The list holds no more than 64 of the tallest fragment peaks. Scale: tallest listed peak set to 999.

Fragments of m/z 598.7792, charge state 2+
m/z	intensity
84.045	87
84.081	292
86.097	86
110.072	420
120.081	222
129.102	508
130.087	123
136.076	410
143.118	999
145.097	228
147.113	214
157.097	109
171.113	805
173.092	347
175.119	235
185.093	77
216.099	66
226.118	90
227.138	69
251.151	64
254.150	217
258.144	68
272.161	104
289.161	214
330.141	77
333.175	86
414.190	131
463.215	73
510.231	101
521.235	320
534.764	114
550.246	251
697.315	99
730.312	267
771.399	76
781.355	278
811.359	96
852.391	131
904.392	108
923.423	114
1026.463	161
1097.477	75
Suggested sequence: VATNNFSDSNK
ID confidence: 99%
Elemental formula: C49H77N15O20
Precursor mass error: -2.6 ppm
Explained intensity: 48%
Order not fixed by the main ion series: D8-N10
Matched peaks:
ion	m/z
immonium K-NH3	84.081
immonium F	120.081
y1-H2O	129.102
y1-NH3	130.087
a2	143.118
y1	147.113
b2	171.113
b3-H2O	254.150
b3	272.161
TNN internal	330.141
y4	463.215
y5	550.246
y6	697.315
y7	811.359
y10	1097.477

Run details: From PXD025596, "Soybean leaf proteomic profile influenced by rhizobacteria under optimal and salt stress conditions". Sample: Glycine max. enzyme=trypsin. Data acquired on Q Exactive HF.